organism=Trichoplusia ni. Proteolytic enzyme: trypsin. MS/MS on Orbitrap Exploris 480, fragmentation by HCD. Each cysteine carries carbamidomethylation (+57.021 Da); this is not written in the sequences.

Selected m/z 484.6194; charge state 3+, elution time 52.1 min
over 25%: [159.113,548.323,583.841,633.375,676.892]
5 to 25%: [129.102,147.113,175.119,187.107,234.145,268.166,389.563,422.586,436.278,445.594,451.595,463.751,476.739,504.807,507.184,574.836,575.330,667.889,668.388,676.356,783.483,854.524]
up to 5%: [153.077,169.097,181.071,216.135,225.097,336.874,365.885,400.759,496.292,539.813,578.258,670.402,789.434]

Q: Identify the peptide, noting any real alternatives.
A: VSVASHAISRVIGR
ID confidence: 0.99
Also possible: n/a

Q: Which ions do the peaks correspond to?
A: 159.11 (a2); 169.10 (b2-H2O); 175.12 (y1); 187.11 (b2); 225.10 (SH internal); 268.17 (b3-H2O); 389.56 (y11+++); 400.76 (y7++); 422.59 (y12+++); 436.28 (y8++); 451.60 (y13+++); 496.29 (y9-NH3++); 504.81 (y9++); 539.81 (y10-NH3++); 548.32 (y10++); 574.84 (y11-H2O++); 575.33 (y11-NH3++); 583.84 (y11++); 633.38 (y12++); 667.89 (y13-H2O++); 668.39 (y13-H2O++ isotope); 670.40 (y6-NH3); 676.89 (y13++); 783.48 (y7-NH3); 854.52 (y8-NH3)